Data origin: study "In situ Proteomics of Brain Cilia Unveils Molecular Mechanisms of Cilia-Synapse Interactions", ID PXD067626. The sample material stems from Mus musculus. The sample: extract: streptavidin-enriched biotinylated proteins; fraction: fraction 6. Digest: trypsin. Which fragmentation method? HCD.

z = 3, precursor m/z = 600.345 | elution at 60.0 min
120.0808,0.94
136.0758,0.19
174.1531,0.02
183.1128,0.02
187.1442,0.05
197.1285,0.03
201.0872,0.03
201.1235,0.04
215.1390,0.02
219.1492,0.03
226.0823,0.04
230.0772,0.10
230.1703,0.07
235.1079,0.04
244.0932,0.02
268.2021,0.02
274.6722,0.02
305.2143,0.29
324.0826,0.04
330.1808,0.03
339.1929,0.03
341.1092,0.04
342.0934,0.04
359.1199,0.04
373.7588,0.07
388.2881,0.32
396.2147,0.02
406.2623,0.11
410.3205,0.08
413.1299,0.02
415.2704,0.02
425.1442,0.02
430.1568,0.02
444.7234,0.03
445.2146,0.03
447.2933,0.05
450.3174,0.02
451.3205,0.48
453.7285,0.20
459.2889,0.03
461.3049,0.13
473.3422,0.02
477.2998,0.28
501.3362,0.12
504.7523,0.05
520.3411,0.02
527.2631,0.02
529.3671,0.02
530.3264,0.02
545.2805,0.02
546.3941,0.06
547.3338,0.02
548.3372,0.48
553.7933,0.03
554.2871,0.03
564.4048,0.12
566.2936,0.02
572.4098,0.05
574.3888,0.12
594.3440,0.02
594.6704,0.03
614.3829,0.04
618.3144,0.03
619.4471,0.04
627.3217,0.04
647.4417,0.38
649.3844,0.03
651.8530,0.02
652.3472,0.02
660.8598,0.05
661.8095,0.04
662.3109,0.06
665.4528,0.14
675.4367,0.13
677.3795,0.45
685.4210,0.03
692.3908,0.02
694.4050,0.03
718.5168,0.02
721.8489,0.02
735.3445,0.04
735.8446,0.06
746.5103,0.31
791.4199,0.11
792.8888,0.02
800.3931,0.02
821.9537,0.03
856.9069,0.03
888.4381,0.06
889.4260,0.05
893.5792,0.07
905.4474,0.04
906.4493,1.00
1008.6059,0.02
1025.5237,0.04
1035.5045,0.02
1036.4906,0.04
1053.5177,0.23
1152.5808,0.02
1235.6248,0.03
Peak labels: 451.3205 (y1 +K(tmtpro)), 564.4048 (y2 +L), 647.4417 (y3 +T(-h2o)), 746.5103 (y4 +V), 373.7588 (y4 2+), 893.5792 (y5 +F), 447.2933 (y5 2+), 1008.6059 (y6 +D), 406.2623 (b1 +(tmtpro)-T), 477.2998 (b2 +A), 548.3372 (b3 +A), 677.3795 (b4 +E), 791.4199 (b5 +N), 906.4493 (b6 +D), 1053.5177 (b7 +F), 1152.5808 (b8 +V), 1235.6248 (b9 +T(-h2o)), 546.3941 (y2-H2O), 459.2889 (b2-H2O), 530.3264 (b3-H2O), 888.4381 (b6-H2O), 889.4260 (b6-NH3), 1035.5045 (b7-H2O), 1036.4906 (b7-NH3), 520.3411 (a3), 649.3844 (a4), 1025.5237 (a7), 594.3440 (parent-H2O 3+), 594.6704 (parent-NH3 3+), 183.1128 (int. VT(-h2o)), 197.1285 (int. T(-h2o)L), 201.0872 (int. AE), 226.0823 (int. EN-H2O), 230.0772 (int. ND), 244.0932 (int. EN), 330.1808 (int. FVT(-h2o)), 341.1092 (int. END-H2O), 359.1199 (int. END), 430.1568 (int. AEND), 120.0808 (imm(F)), 305.2143 (cleaved tag)
Candidate: (tmtpro)-TAAENDFVT(-h2o)LK(tmtpro)
Estimated probability: 90%
Modified residues: a TMTpro tag on the N-terminus, dehydration on T9 and a TMTpro tag on K11
Theoretical neutral mass: 1798.0122 Da
Explained intensity: 67%
Bond coverage: 10 of 10
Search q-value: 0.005
Protein match: Keratin, type II cytoskeletal 2 epidermal (KRT2, P35908)
Taxon: Homo sapiens
Observed mass: 1798.013 Da